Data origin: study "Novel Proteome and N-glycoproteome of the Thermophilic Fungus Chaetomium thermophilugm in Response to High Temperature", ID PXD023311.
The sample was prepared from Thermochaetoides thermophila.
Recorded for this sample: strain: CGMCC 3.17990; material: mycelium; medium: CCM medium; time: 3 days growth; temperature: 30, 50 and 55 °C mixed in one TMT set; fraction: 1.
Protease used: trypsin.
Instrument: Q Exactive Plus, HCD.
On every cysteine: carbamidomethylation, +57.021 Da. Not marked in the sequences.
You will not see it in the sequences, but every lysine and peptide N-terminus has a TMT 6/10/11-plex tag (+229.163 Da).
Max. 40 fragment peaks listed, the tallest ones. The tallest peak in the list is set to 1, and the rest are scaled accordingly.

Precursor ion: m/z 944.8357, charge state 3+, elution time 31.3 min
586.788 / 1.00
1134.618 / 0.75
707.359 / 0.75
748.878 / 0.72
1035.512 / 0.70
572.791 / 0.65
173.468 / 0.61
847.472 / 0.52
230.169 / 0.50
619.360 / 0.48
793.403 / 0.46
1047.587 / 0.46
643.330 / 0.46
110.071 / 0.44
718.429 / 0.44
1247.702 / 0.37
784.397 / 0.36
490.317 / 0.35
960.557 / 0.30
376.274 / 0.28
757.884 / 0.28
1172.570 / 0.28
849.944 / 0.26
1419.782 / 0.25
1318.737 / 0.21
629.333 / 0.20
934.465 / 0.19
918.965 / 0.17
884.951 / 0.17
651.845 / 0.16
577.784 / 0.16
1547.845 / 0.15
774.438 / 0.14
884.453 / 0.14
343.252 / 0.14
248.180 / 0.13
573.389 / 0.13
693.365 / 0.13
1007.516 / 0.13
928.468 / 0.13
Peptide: LVNW(+31.99)CTHLQTALSSLEVENK 85%; or none of these 15%
Calculated mass: 2831.4893 Da; Precursor error: -1.4 ppm; Share of listed intensity explained: 85%; Backbone bonds with an ion: 17 of 19; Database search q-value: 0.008; Organism: Chaetomium thermophilum; Neutral mass: 2831.485 Da; Residues whose order the peaks leave open: V2-W4
Annotation:
586.788 / 1.00 b7++
1134.618 / 0.75 y8
707.359 / 0.75 b9++
748.878 / 0.72 b10-H2O++
1035.512 / 0.70 b6
572.791 / 0.65 n/a
173.468 / 0.61 n/a
847.472 / 0.52 y5
230.169 / 0.50 tag ion
619.360 / 0.48 y3
793.403 / 0.46 b11++
1047.587 / 0.46 y7
643.330 / 0.46 b8++
110.071 / 0.44 imm H
718.429 / 0.44 y4
1247.702 / 0.37 y9
784.397 / 0.36 b11-H2O++
490.317 / 0.35 y2
960.557 / 0.30 y6
376.274 / 0.28 y1
757.884 / 0.28 b10++
1172.570 / 0.28 b7
849.944 / 0.26 b12++
1419.782 / 0.25 y11
1318.737 / 0.21 y10
629.333 / 0.20 n/a
934.465 / 0.19 b5
918.965 / 0.17 n/a
884.951 / 0.17 b13-NH3++
651.845 / 0.16 n/a
577.784 / 0.16 b7-H2O++
1547.845 / 0.15 y12
774.438 / 0.14 b4
884.453 / 0.14 b13-H2O++
343.252 / 0.14 b1
248.180 / 0.13 n/a
573.389 / 0.13 n/a
693.365 / 0.13 n/a
1007.516 / 0.13 a6
928.468 / 0.13 b14-NH3++